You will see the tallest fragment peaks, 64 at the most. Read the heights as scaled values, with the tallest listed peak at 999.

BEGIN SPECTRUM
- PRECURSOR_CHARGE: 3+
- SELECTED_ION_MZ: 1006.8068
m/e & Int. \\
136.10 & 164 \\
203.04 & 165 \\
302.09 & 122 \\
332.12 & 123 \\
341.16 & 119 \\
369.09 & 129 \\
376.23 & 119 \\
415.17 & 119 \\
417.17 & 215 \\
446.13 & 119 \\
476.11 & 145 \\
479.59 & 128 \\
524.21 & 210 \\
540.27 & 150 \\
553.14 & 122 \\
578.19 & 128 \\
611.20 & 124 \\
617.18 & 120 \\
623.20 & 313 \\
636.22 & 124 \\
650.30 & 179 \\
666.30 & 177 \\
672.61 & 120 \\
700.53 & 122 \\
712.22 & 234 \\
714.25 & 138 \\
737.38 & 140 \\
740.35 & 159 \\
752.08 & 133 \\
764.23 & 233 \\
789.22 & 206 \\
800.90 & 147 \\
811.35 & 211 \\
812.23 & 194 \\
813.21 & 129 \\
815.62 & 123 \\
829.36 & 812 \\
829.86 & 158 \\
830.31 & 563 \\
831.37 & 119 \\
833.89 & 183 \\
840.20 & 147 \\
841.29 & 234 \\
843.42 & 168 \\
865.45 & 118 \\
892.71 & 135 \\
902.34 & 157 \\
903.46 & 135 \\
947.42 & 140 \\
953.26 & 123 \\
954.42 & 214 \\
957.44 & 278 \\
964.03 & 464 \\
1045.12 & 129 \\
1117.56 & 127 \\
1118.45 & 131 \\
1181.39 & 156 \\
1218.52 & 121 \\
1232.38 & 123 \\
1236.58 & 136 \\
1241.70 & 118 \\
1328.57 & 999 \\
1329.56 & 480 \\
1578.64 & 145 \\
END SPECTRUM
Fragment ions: y3 +IER 417.17; y7 829.36; y8 +K 957.44; y9 +C[Carbamidomethyl] 1117.56; y11 +PN 1328.57; y15+++ 617.18; y20+++ 815.62; b2 +AM 203.04; b3 +V 302.09; b4 +L 415.17; b6 +C[Carbamidomethyl]H 712.22; b7 +E 841.29; b8 +L 954.42; b13++ 789.22; b21+++ 829.86; y7-H2O 811.35; Imm-Y 136.10; y11 isotope 1329.56
Sequences that fit:
1) AMVLC[Carbamidomethyl]HELSEDEYLPNC[Carbamidomethyl]KPTVDIER	high, 99%
Chemical formula: C128H204N34O44S3; Theoretical neutral mass: 3017.3933 Da; Precursor mass error: +1.8 ppm; Intensity explained: 40%; Protein: Putative sensor protein (Tery_4298, Q10WT1); Location: 130-154; Neutral mass: 3017.399 Da

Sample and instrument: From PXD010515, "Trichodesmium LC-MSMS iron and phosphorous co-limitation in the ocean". The sample derives from Trichodesmium erythraeum IMS101. Recorded for this sample: strain: IMS101. The digesting enzyme was trypsin. Tandem mass spectra were obtained on Orbitrap Fusion. Fragment masses are of low resolution, good to about 0.5 m/z.